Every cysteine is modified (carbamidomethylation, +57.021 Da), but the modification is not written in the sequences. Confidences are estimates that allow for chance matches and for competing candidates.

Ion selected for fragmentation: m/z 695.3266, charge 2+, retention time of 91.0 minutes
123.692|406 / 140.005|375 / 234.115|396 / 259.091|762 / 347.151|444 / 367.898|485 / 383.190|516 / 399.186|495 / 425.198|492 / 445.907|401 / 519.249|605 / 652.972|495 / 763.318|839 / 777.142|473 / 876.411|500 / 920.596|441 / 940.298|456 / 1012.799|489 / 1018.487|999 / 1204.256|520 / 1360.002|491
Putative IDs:
1. EEIAAIEN[Deamidated]GEASR (prob. 85%)
2. something unlisted (prob. 15%)
PTMs: deamidation on N8
Formula: C56H92N16O25
Calculated monoisotopic mass: 1388.6420 Da
Error: -2.4 ppm
Matched intensity: 38%
From protein: Glycine cleavage system P protein (LOC112293875, A9RLL8)
Precursor neutral mass: 1388.639 Da
Residues the ladder does not order: E7-N8, G9-R13
Fragment annotation:
mz,ion
519.249,y5
763.318,y7
876.411,y8
1018.487,y10
259.091,b2
425.198,b4-H2O

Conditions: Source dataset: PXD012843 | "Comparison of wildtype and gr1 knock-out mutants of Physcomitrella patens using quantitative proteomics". This sample is of Physcomitrium patens origin. Sample details: material: protonema; treatment: high light; time: 1 h; mixed genotypes: wild type background (plastid roGFP2 sensor line) and gr1 knockout. The digest was prepared with trypsin. The instrument was Q Exactive, and the fragmentation method was HCD.